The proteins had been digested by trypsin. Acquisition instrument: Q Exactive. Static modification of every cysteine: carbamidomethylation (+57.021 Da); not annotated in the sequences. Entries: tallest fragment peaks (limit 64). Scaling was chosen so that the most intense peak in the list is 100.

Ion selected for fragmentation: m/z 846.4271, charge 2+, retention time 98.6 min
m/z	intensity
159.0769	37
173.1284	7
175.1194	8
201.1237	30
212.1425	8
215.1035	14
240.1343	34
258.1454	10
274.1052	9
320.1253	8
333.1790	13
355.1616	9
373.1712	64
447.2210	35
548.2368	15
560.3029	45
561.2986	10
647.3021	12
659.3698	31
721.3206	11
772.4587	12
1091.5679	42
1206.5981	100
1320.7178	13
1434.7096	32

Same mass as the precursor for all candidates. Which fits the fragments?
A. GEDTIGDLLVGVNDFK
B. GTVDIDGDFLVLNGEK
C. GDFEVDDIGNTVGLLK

Candidate B. b and y ion matches: 1 for A, 11 for B and 2 for C.

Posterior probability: 99%
Fragment assignments:
| m/z | ion |
|---|---|
| 159.0769 | b2 |
| 173.1284 | TV-CO internal |
| 201.1237 | TV internal |
| 215.1035 | VD internal |
| 240.1343 | b3-H2O |
| 258.1454 | b3 |
| 320.1253 | GDF internal |
| 333.1790 | y3 |
| 355.1616 | b4-H2O |
| 373.1712 | b4 |
| 447.2210 | y4 |
| 560.3029 | y5 |
| 659.3698 | y6 |
| 772.4587 | y7 |
| 1091.5679 | y10 |
| 1206.5981 | y11 |
| 1434.7096 | y13 |